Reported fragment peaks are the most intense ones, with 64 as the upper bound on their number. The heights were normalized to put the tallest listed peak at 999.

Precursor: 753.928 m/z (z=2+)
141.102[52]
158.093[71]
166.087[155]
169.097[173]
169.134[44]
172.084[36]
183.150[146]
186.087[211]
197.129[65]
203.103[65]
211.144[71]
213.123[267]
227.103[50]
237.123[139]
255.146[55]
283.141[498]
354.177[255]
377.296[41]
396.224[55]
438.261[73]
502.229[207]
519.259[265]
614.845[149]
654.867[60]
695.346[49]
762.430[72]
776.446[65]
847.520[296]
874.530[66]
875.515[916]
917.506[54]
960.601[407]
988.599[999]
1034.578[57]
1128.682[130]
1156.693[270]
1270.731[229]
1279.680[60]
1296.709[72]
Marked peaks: 166.087 y(1) +F, 237.123 y(2) +A, 519.259 y(5) +PAN, 1034.578 y(9), 1296.709 y(11) +VY, 211.144 b(2) +IP, 776.446 b(6), 875.515 b(7) +V, 438.261 b(7)++, 988.599 b(8) +L, 1156.693 b(10) +PA, 1270.731 b(11) +N, 502.229 y(5)-NH3, 1279.680 y(11)-NH3, 183.150 a(2), 847.520 a(7), 960.601 a(8), 141.102 internal PA-CO, 158.093 internal AN-CO, 169.097 internal PA, 169.134 internal PV-CO, 186.087 internal AN, 197.129 internal PV, 283.141 internal PAN, 354.177 internal PANA, 396.224 internal LPAN, 762.430 internal PVYRFV
Leading candidate: IPVYRFVLPANAF (prob. 99%)
Molecular formula: C75H111N17O16
Backbone bonds with an ion: 8 of 12
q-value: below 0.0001
From protein: Platelet glycoprotein 4 (Cd36, Q08857)
Protein's organism: Mus musculus
Measured neutral mass: 1505.841 Da
Residues the ladder does not order: I1-P2, V3-Y4, R5-F6, P9-A10

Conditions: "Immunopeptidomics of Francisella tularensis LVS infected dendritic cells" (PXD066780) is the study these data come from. There was no protease digestion in this experiment. Instrument of acquisition: Q Exactive.